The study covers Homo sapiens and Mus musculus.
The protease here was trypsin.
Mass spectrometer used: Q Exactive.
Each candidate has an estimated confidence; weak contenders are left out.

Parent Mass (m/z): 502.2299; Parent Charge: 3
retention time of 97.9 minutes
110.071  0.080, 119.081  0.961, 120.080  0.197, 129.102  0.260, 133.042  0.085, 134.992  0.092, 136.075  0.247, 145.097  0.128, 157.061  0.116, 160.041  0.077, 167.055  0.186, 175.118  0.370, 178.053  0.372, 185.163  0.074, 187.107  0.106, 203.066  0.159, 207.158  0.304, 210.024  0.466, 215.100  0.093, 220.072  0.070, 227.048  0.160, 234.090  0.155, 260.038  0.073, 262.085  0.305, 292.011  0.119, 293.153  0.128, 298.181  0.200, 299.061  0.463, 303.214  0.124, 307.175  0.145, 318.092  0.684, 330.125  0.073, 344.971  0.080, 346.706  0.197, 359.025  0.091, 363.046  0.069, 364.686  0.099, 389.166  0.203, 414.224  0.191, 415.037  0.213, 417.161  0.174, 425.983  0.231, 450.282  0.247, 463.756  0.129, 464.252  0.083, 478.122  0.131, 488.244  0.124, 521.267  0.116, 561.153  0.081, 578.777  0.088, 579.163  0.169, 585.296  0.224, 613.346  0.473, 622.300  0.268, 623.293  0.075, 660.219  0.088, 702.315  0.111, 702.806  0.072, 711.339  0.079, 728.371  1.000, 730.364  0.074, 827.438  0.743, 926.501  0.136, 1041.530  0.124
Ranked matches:
1. TC(cam)SDDVVDYFKR (prob. 0.99)
PTMs: carbamidomethylation on C2
Calculated mass: 1503.6664 Da
Backbone bonds with an ion: 11 of 11
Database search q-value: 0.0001
Species: Homo sapiens
Residues the ladder does not order: none
Annotated peaks:
110.071  0.080 "?", 119.081  0.961 "?", 120.080  0.197 "imm(F)", 129.102  0.260 "?", 133.042  0.085 "imm(C(cam))", 134.992  0.092 "?", 136.075  0.247 "imm(Y)", 145.097  0.128 "?", 157.061  0.116 "?", 160.041  0.077 "?", 167.055  0.186 "?", 175.118  0.370 "y1", 178.053  0.372 "?", 185.163  0.074 "?", 187.107  0.106 "int. DV-CO", 203.066  0.159 "int. SD", 207.158  0.304 "?", 210.024  0.466 "?", 215.100  0.093 "int. DV", 220.072  0.070 "?", 227.048  0.160 "?", 234.090  0.155 "a2", 260.038  0.073 "?", 262.085  0.305 "b2", 292.011  0.119 "?", 293.153  0.128 "?", 298.181  0.200 "?", 299.061  0.463 "?", 303.214  0.124 "y2", 307.175  0.145 "y4 2+", 318.092  0.684 "int. SDD", 330.125  0.073 "?", 344.971  0.080 "?", 346.706  0.197 "?", 359.025  0.091 "?", 363.046  0.069 "?", 364.686  0.099 "y5 2+", 389.166  0.203 "?", 414.224  0.191 "y6 2+", 415.037  0.213 "?", 417.161  0.174 "int. SDDV", 425.983  0.231 "?", 450.282  0.247 "y3", 463.756  0.129 "y7 2+", 464.252  0.083 "?", 478.122  0.131 "int. C(cam)SDD", 488.244  0.124 "?", 521.267  0.116 "y8 2+", 561.153  0.081 "b5-H2O", 578.777  0.088 "y9 2+", 579.163  0.169 "b5", 585.296  0.224 "?", 613.346  0.473 "y4", 622.300  0.268 "y10 2+", 623.293  0.075 "?", 660.219  0.088 "b6-H2O", 702.315  0.111 "y11 2+", 702.806  0.072 "?", 711.339  0.079 "y5-NH3", 728.371  1.000 "y5", 730.364  0.074 "?", 827.438  0.743 "y6", 926.501  0.136 "y7", 1041.530  0.124 "y8"